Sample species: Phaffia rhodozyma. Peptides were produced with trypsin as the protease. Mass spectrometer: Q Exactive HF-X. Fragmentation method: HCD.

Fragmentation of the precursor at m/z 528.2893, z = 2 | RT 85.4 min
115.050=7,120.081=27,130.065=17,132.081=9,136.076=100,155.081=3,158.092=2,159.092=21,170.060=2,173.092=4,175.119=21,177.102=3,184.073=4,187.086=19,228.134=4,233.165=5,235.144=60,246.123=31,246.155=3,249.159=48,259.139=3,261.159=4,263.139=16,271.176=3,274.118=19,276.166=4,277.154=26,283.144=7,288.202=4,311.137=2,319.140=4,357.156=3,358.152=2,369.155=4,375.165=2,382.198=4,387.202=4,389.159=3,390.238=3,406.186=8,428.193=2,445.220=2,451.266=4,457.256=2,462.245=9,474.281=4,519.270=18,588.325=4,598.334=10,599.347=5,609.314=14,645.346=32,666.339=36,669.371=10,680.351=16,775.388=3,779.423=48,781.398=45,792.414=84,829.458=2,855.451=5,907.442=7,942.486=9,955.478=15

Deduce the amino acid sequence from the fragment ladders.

The precursor at m/z 528.2893, charge 2+, has a neutral mass of 1054.564 Da.

Series: y; read from: C-terminus; start: water plus a proton (19.018):
y1 175.119: +156.101 = R
y2 246.155: +71.036 = A
y3 406.186: +160.031 = C(+57.02)
y4 519.270: +113.084 = L/I
y5 666.339: +147.069 = F
y6 779.423: +113.084 = L/I
y7 942.486: +163.063 = Y
How far from the last y ion to MH+? 113.09 = L/I

The b ladder begins at 1.007 (a proton) and is read from the N-terminus:
b2 277.154: +276.147 = possibly L/I + Y
b3 390.238: +113.084 = L/I

Peptide matched to the spectrum: LYLFLC(+57.02)AR, computed mass 1054.563 Da. The ladders do not distinguish L from I.

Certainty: confident, 99%
Fragment annotation:
  120.08 imm(F)
  136.08 imm(Y)
  158.09 y1-NH3
  175.12 y1
  233.17 int(LF-CO)
  246.16 y2
  249.16 a2
  261.16 int(LF)
  277.15 b2
  389.16 y3-NH3
  390.24 b3
  406.19 y3
  519.27 y4
  666.34 y5
  779.42 y6
  792.41 b6-H2O
  942.49 y7
Probable co-eluting peptide: SWTAFWTR, 2+, precursor 527.76. Ions: b2 274.12, y2 276.17, b3 375.17, y3 462.25, y4 609.31, y5 680.35, y6 781.40